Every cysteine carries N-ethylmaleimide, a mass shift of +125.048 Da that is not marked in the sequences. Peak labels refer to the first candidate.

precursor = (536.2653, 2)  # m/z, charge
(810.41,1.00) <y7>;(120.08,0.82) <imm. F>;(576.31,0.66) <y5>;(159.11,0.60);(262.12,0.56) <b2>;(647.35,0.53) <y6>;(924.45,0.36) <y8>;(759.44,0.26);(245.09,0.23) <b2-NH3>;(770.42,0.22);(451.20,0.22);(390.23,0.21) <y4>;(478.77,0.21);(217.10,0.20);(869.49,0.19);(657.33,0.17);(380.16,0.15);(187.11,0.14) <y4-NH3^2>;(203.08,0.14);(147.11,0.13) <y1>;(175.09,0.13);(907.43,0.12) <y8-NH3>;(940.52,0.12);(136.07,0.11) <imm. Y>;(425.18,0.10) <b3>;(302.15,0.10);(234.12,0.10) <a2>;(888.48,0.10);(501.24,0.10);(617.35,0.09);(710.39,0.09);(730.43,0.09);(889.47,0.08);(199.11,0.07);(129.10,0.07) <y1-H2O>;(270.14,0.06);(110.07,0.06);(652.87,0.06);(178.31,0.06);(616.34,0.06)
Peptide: FNYAWGSVK
Chance of being right: 0.99
Runners-up: none found
Molecular formula: C52H70N12O13
Precursor mass error: -2.3 ppm
Bonds covered: 6 of 8
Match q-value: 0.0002
Neutral mass: 1070.516 Da
Order not shown by the fragments: G6-V8

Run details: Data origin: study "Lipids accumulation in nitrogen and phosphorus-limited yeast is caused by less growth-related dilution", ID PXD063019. Organisms in this study: Yarrowia lipolytica and Rhodotorula toruloides. The sample: strain: IFO0880; material: cells; method: label-free data-dependent acquisition, Orbitrap Fusion Lumos. Proteins were proteolysed with trypsin. Fragmentation | HCD.